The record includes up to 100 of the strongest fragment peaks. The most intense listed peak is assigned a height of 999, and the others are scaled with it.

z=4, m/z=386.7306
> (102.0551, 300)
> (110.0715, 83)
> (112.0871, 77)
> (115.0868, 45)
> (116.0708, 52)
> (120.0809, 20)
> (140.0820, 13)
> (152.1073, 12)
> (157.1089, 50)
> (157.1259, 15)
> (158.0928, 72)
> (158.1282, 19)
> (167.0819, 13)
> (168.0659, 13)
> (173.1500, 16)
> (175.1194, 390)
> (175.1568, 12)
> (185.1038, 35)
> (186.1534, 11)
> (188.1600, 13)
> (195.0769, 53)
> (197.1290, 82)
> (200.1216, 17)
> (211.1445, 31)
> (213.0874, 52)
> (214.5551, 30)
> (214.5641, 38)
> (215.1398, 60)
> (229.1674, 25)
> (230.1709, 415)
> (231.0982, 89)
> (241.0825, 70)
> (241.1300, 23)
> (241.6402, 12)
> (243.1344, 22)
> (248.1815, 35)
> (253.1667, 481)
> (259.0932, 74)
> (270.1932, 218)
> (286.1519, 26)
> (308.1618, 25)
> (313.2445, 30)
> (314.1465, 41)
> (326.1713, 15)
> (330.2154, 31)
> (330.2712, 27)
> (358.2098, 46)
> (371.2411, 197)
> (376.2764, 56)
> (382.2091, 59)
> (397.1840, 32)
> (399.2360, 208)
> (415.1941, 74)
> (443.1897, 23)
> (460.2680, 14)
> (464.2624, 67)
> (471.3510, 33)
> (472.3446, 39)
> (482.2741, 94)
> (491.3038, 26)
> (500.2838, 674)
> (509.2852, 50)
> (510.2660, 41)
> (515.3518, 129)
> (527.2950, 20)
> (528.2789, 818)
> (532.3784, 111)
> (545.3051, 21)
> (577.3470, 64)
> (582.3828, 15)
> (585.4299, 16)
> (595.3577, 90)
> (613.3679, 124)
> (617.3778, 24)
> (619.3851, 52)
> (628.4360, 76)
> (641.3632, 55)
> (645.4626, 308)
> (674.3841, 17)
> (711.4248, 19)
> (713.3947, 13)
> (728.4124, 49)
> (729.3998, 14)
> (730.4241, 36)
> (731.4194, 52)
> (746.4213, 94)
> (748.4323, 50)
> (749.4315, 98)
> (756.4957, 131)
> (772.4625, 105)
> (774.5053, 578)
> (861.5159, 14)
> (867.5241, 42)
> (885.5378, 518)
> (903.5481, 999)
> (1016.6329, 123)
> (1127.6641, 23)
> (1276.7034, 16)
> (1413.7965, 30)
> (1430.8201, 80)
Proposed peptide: EERLHHPLRK(+229.16) (secure)
Error: -0.8 ppm; Share of listed intensity explained: 37%; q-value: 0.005; Stretches of unproven order: H5-P7
Fragment matches:
376.2764: y1
532.3784: y2
645.4626: y3
1016.6329: y6
259.0932: b2
415.1941: b3
528.2789: b4
515.3518: y2-NH3
628.4360: y3-NH3
241.0825: b2-H2O
397.1840: b3-H2O
510.2660: b4-H2O
102.0551: a1
231.0982: a2
500.2838: a4
399.2360: int(ERL)
110.0715: immonium H
112.0871: immonium R-NH3
230.1709: cleaved tag

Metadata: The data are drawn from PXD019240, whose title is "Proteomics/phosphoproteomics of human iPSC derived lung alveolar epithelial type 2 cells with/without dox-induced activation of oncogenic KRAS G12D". The sample was prepared from Homo sapiens. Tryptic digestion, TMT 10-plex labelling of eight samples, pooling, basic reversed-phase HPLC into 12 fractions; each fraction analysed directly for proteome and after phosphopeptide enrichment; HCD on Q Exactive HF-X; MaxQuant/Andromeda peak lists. Conditions of this sample: strain: iPSC line with NKX2-1 GFP and SFTPC tdTomato reporters; material: iPSC-derived alveolar epithelial type 2 cells; genotype: doxycycline-inducible KRAS G12D in AAVS1; extract: whole proteome; tmt mix: doxycycline vs vehicle. Digestion of the proteins employed trypsin. MS instrument: Q Exactive HF-X. Where isotope peaks gave a fragment's charge, it was converted to its singly charged m/z.